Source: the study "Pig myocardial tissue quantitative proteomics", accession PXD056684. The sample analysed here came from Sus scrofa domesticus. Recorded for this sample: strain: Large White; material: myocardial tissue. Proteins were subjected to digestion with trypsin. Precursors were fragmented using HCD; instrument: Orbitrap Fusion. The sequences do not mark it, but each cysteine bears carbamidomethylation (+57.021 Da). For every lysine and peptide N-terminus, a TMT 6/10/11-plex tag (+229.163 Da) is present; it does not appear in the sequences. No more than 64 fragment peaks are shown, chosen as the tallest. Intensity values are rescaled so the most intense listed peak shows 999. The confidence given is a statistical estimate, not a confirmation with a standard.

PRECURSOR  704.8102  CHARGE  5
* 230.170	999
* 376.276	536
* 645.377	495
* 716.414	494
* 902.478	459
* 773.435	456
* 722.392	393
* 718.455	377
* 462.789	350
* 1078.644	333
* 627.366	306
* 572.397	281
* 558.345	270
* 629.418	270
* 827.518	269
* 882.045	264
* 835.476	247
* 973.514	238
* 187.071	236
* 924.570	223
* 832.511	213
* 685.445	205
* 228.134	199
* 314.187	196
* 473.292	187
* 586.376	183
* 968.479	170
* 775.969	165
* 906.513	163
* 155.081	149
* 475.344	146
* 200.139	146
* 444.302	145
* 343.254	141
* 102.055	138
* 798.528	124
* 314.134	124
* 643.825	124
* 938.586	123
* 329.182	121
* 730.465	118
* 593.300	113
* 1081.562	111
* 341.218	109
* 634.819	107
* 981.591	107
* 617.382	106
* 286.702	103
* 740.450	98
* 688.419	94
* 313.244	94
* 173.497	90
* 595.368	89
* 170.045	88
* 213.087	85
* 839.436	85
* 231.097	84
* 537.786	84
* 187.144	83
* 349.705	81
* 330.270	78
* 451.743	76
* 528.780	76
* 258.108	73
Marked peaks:
y1 376.28
y2 475.34
y3 572.40
y3^2 286.70
y4 629.42
y5 730.47
y6 827.52
y7 924.57
y7^2 462.79
y8 981.59
y9 1078.64
y10^2 718.46
y11^2 775.97
y12^2 832.51
y13^2 882.05
y14^2 938.59
b1 343.25
b2 444.30
b3 558.35
b4 645.38
b5 716.41
b6 773.44
b7 902.48
b8 973.51
b4-H2O 627.37
a4 617.38
a5 688.42
internal-PG 155.08
internal-GE 187.07
internal-LN-CO 200.14
internal-TE-H2O 213.09
internal-LN 228.13
internal-TE 231.10
internal-AGE 258.11
internal-TLN 329.18
internal-LNI 341.22
internal-DK 473.29
internal-LDK 586.38
internal-VLDK 685.45
immonium E 102.06
cleaved tag 230.17
Peptide candidates:
* LTNSAGEATETLNIIVLDKPGPPTGPVK - 0.99
Theoretical neutral mass: 3519.0168 Da; Precursor mass error: -0.6 ppm; Matched intensity: 78%; Neutral mass: 3519.015 Da; Residues whose order the peaks leave open: T9-I14
Apparently also in the isolation window: YLSELAQLEEDVHLAR [z=3] - y5 595.37, b4 722.39, b5 835.48, y7 839.44, b6 906.51, y8 968.48, y9 1081.56